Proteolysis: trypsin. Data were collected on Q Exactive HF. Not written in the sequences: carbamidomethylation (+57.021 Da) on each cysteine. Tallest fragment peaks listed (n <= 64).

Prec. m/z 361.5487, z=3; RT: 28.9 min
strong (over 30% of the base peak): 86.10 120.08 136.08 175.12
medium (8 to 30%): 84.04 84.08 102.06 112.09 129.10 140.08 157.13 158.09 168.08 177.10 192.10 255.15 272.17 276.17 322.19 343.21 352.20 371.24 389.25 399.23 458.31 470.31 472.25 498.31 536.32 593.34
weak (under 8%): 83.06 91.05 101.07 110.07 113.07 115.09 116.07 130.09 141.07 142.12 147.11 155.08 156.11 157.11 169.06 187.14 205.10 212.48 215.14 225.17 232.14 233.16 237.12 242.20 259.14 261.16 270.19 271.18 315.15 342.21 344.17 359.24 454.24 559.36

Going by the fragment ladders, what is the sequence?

Precursor record: m/z 361.5487 | charge 3+ | neutral mass 1081.624 Da.

Reading the y ions from the C-terminus, with water plus a proton (19.018) as the start:
y1 175.12: +156.10 = R
y2 272.17: +97.05 = P
y3 343.21: +71.04 = A
y4 472.25: +129.04 = E
MH+ - last y ion: 610.38 = a stretch of undetermined residues

b series, read from the N-terminus, beginning at a proton (1.007):
b2 270.19: +269.18 = a gap that could be L/I + R
b3 399.23: +129.04 = E
b4 498.31: +99.08 = V

From b 498.31, y 472.25 and the neutral mass: 113.08 = L/I

So far the sequence reads {269.18}EVLEAPR, with masses in place of the unread parts. L stands for leucine or isoleucine, which have the same mass.

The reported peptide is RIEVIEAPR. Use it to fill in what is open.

- RI: calculated 269.185, observed 269.18
Total: 1081.624 Da calculated, 1081.624 Da from the precursor.

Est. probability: 99%
Peak labels: 86.10 = imm L/I; 175.12 = y1; 399.23 = b3; 158.09 = y1-NH3; 84.04 = imm E-H2O; 472.25 = y4; 371.24 = a3; 112.09 = imm R-NH3; 255.15 = y2-NH3; 272.17 = y2; 498.31 = b4; 343.21 = y3; 102.06 = imm E; 470.31 = a4; 454.24 = y4-H2O; 157.11 = y1-H2O; 270.19 = b2; 242.20 = a2